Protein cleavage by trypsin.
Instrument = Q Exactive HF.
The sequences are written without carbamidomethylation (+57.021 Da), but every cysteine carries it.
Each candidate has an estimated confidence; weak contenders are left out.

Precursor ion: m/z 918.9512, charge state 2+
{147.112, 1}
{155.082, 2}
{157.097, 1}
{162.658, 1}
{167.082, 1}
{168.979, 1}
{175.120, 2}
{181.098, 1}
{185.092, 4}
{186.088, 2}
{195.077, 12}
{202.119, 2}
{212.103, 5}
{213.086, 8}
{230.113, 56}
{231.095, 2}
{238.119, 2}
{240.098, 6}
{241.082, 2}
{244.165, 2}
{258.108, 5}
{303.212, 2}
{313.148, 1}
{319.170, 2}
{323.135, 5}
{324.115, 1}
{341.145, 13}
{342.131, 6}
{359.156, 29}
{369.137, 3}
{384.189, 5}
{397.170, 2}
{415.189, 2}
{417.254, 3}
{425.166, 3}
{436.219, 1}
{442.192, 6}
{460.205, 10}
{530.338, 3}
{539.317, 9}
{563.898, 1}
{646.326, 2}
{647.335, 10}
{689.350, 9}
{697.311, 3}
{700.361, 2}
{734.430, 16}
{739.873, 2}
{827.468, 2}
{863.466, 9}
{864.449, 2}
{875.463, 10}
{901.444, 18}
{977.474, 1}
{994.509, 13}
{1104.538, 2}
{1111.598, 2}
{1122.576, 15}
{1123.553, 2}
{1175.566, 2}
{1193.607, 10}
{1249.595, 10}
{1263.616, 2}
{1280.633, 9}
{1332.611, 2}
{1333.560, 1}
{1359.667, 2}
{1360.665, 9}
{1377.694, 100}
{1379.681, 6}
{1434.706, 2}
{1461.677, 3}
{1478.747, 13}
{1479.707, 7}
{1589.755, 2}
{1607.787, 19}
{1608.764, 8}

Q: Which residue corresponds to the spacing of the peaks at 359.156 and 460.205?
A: Difference 101.049, in line with threonine (T) (residue mass 101.048).

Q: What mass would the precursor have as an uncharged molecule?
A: M = (m/z − 1.00728) × 2 = 1835.888 Da.

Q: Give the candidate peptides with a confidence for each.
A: TQETPSAQMEGFLNRK, high, 99%

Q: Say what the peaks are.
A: y12 = 1377.694; b2 = 230.113; b3 = 359.156; y14 = 1607.787; y6 = 734.430; y9 = 1122.576; y8 = 994.509; y13 = 1478.747; b3-H2O = 341.145; b4 = 460.205; y10 = 1193.607; y12-NH3 = 1360.665; y7 = 863.466; y11 = 1280.633; y12^2 = 689.350; b2-NH3 = 213.086; internal QE-H2O = 240.098; b4-H2O = 442.192; b3-NH3 = 342.131; internal PSAQ = 384.189; b2-H2O = 212.103; internal QE = 258.108; internal PS = 185.092; y3 = 417.254; y4 = 530.338; b7-H2O = 697.311; y13^2 = 739.873; a2 = 202.119; y2 = 303.212; y12-H2O = 1359.667; y11-NH3 = 1263.616; y14-H2O = 1589.755; internal ET = 231.095; y8-NH3 = 977.474; internal PS-H2O = 167.082; y1 = 147.112; internal PS-CO = 157.097

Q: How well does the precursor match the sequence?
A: Calculation gives m/z 918.9491, hence an error of +2.3 ppm.

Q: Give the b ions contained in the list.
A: b2, b3 and b4.